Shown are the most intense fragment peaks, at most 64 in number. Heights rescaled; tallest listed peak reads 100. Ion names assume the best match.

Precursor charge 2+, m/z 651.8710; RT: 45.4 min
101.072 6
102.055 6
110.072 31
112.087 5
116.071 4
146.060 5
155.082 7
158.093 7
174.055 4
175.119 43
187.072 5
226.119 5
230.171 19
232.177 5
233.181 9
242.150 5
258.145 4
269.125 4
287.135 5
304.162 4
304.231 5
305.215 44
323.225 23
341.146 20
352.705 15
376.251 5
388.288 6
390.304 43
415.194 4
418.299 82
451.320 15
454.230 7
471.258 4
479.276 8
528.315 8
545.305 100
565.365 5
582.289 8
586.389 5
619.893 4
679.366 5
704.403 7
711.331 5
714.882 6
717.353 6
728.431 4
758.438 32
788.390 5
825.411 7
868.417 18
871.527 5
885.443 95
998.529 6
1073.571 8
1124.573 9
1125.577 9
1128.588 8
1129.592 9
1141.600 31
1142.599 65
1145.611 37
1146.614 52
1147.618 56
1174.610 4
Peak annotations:
175.119  y1 +R
304.162  y2 +E
545.305  y4 +LQ
717.353  y6 +GD
788.390  y7 +A
885.443  y8 +P
418.299  b1 +[+304.2071]-L
586.389  b3 +PA
758.438  b5 +GD
871.527  b6 +L
158.093  y1-NH3
287.135  y2-NH3
415.194  y3-NH3
868.417  y8-NH3
390.304  a1
226.119  internal PAG
242.150  internal LQ
341.146  internal PAGD
454.230  internal PAGDL
582.289  internal PAGDLQ
101.072  imm. Q
102.055  imm. E
112.087  imm. R-NH3
305.215  intact tag
Proposed sequence: [+304.2071]-LPAGDLQER
Confidence: 0.99
PTMs: a TMTpro tag on the N-terminus | Monoisotopic mass: 1301.7264 Da | Error: +0.8 ppm | Share of listed intensity explained: 52% | Protein: Syntaxin-10 (STX10, O60499) | Taxon: Homo sapiens | Residues the ladder does not order: G4-D5

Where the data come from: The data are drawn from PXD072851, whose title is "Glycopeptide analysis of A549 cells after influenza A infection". Recorded for this sample: organism: Homo sapiens; influenza A virus; strain: A549; material: cells; fraction: F13. Proteolytic enzyme: trypsin. Frag. method: HCD.